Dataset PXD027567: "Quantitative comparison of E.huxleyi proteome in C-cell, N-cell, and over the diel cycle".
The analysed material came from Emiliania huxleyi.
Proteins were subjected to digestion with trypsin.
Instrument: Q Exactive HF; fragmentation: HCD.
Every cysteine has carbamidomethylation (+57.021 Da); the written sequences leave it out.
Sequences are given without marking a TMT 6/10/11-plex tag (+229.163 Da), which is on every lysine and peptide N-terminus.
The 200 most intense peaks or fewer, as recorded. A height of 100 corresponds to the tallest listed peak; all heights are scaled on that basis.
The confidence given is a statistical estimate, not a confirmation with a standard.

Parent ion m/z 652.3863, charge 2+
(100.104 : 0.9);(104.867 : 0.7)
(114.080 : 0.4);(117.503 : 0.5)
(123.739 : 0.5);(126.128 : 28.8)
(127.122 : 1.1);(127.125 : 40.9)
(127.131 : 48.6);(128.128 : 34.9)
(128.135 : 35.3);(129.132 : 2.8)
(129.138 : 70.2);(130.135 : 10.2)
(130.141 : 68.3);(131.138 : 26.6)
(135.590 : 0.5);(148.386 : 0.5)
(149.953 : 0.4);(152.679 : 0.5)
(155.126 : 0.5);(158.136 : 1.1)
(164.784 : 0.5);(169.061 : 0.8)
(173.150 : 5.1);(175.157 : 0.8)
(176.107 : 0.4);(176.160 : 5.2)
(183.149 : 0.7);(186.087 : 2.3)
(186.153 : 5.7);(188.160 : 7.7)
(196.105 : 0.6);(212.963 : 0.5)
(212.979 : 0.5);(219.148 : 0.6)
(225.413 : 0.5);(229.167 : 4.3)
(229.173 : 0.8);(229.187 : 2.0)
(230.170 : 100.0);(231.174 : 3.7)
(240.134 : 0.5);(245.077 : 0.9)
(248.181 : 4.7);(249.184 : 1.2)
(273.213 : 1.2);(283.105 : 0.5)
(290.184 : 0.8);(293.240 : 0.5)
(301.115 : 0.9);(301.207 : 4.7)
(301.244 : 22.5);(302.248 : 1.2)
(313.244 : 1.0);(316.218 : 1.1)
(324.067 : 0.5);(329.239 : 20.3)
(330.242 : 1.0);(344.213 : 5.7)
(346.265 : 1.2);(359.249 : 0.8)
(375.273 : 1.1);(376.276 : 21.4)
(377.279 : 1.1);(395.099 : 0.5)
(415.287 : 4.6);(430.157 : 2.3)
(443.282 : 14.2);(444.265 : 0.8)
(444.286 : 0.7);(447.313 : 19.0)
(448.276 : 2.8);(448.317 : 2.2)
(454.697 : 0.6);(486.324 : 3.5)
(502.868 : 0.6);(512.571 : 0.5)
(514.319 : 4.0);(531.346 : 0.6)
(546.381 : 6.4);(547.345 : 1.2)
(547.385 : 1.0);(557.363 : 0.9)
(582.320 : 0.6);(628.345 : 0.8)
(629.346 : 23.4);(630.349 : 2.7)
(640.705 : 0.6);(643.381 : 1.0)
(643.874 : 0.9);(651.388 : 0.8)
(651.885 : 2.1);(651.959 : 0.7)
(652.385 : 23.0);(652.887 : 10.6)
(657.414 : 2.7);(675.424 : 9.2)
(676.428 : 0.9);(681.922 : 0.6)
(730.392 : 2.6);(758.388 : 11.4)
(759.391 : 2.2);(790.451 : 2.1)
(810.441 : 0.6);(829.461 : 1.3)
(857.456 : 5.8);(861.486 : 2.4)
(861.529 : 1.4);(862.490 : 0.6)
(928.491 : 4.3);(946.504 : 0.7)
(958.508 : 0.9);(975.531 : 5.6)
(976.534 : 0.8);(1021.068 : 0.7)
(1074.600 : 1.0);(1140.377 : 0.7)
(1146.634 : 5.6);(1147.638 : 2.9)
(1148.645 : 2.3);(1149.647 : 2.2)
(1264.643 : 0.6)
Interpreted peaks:
mz,ion
376.276,y1 +K
447.313,y2 +A
546.381,y3 +V
675.424,y4 +E
790.451,y5 +D
861.486,y6 +A
975.531,y7 +N
329.239,b1 +V
443.282,b2 +N
514.319,b3 +A
629.346,b4 +D
758.388,b5 +E
857.456,b6 +V
928.491,b7 +A
359.249,y1-NH3
657.414,y4-H2O
958.508,y7-NH3
301.244,a1
415.287,a2
486.324,a3
730.392,a5
829.461,a6
643.381,parent-H2O++
643.874,parent-NH3++
652.385,parent++
186.087,NA internal
245.077,DE internal
301.115,NAD internal
430.157,NADE internal
230.170,intact tag
126.128,reporter
127.122,reporter
127.125,reporter
127.131,reporter
128.128,reporter
128.135,reporter
129.132,reporter
129.138,reporter
130.135,reporter
130.141,reporter
131.138,reporter
231.174,intact tag 13C
302.248,a1 13C
330.242,b1 13C
377.279,y1 13C
444.286,b2 13C
448.317,y2 13C
547.385,y3 13C
630.349,b4 13C
652.887,parent++ 13C
676.428,y4 13C
759.391,b5 13C
862.490,y6 13C
976.534,y7 13C
First choice: VNADEVAK
Confidence: 99%
Mods: only the fixed ones; Molecular formula: C51[13C]8H100N12[15N]2O18; Calculated monoisotopic mass: 1302.7549 Da; Mass error: +2.4 ppm; Matched intensity: 88%; Bond coverage: 7 of 7; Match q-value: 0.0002; Observed mass: 1302.758 Da; Order not fixed by the main ion series: none